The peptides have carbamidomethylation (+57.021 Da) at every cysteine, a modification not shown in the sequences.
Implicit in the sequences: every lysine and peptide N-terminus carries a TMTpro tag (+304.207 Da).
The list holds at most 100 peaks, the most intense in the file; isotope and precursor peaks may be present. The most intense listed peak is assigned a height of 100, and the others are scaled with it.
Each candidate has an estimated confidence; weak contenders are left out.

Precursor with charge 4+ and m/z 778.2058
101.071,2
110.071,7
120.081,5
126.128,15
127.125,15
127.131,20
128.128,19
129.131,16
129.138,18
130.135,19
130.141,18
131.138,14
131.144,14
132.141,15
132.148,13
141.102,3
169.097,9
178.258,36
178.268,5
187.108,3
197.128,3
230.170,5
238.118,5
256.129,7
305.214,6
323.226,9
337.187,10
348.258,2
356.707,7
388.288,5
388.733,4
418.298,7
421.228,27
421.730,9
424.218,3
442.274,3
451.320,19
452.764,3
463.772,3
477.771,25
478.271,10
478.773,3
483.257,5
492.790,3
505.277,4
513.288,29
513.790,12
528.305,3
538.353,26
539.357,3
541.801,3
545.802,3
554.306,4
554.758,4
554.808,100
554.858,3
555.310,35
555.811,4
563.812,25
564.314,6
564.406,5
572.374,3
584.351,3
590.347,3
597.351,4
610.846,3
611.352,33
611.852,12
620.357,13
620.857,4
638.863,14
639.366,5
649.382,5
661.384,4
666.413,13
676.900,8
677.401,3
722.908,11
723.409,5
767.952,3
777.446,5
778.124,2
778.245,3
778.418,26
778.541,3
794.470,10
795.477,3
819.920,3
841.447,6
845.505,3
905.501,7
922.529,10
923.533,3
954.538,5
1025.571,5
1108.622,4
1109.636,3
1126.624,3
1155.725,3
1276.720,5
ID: HAAQELATLLLSLPAPASVQQQSK
Match probability: 99%
Chemical formula: C126[13C]14H235N33[15N]4O41 | Calculated monoisotopic mass: 3108.7792 Da | Intensity explained: 67% | Bond coverage: 17 of 23 | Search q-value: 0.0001 | Species: Mus musculus | Observed mass: 3108.794 Da
Marked peaks: 611.352 (b9-H2O(2+)) | 513.288 (b7(2+)) | 421.228 (b5(2+)) | 538.353 (y2) | 563.812 (b8(2+)) | 477.771 (b6(2+)) | 127.131 (reporter ion) | 128.128 (reporter ion) | 130.135 (reporter ion) | 451.320 (y1) | 130.141 (reporter ion) | 129.138 (reporter ion) | 129.131 (reporter ion) | 127.125 (reporter ion) | 132.141 (reporter ion) | 126.128 (reporter ion) | 131.138 (reporter ion) | 638.863 (y9(2+)) | 131.144 (reporter ion) | 666.413 (y3) | 132.148 (reporter ion) | 620.357 (b9(2+)) | 611.852 (b9-H2O(2+) isotope) | 513.790 (b7(2+) isotope) | 722.908 (y11(2+)) | 922.529 (y5) | 794.470 (y4) | 478.271 (b6(2+) isotope) | 337.187 (internal PAPA) | 421.730 (b5(2+) isotope) | 169.097 (internal PA) | 676.900 (b10(2+)) | 905.501 (y5-NH3) | 110.071 (H immonium) | 256.129 (internal PAS) | 356.707 (b4(2+)) | 841.447 (b5) | 305.214 (cleaved tag) | 564.314 (b8(2+) isotope) | 483.257 (internal PASVQ) | 1276.720 (y9) | 723.409 (y11(2+) isotope) | 649.382 (y3-NH3) | 1025.571 (b7) | 238.118 (internal PAS-H2O) | 954.538 (b6) | 639.366 (y9(2+) isotope) | 620.857 (b9(2+) isotope) | 388.733 (y4-H2O(2+)) | 1108.622 (y7) | 452.764 (y5-H2O(2+)) | 539.357 (y2 isotope) | 141.102 (internal PA-CO) | 584.351 (b3) | 677.401 (b10(2+) isotope) | 767.952 (b12-H2O(2+)) | 478.773 (b6(2+) 2nd isotope) | 187.108 (internal SV) | 795.477 (y4 isotope) | 424.218 (internal PAPAS) | 1126.624 (b8) | 923.533 (y5 isotope) | 442.274 (b1) | 101.071 (Q immonium)

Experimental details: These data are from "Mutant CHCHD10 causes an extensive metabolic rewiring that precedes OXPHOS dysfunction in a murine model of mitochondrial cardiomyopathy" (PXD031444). Sample from Mus musculus. The sample: material: heart. Cleaved with trypsin. MS/MS on Orbitrap Fusion Lumos, fragmentation by HCD.